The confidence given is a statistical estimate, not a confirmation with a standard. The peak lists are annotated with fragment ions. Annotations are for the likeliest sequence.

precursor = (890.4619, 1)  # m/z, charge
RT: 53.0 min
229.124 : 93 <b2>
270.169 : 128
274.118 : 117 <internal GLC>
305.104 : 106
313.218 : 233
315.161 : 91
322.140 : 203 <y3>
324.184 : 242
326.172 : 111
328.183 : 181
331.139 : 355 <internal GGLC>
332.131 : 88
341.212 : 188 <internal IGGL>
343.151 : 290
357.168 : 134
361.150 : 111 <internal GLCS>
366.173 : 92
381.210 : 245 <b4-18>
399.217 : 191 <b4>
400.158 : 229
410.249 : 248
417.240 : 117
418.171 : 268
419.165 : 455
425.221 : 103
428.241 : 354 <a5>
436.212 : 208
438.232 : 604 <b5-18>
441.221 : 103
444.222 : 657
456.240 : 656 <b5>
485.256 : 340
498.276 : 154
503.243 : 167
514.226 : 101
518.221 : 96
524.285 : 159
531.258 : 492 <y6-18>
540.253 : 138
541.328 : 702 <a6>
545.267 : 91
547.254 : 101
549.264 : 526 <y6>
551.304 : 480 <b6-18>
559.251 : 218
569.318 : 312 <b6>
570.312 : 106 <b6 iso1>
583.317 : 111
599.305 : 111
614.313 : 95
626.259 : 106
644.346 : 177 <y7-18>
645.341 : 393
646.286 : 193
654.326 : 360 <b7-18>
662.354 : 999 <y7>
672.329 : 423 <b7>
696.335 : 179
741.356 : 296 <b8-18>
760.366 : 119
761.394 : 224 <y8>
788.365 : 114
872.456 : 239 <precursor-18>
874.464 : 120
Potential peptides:
#1 EVIGGLCSL (confidence 0.99)
PTMs: none
Elemental formula: C38H67N9O13S
Bond coverage: 7 of 8
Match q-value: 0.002
From protein: Transcription factor AP-4 (TFAP4, Q01664)
Location: 23-31
Order not fixed by the main ion series: S8-L9

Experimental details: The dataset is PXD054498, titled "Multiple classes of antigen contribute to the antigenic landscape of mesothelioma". Species of origin: Homo sapiens. Conditions of this sample: material: pleural effusion cells; clinical group: epithelioid malignant pleural mesothelioma; extract: HLA class I peptides (W6/32 immunoprecipitation). There was no protease digestion in this experiment. Spectra were acquired on Bruker Daltonics timsTOF series.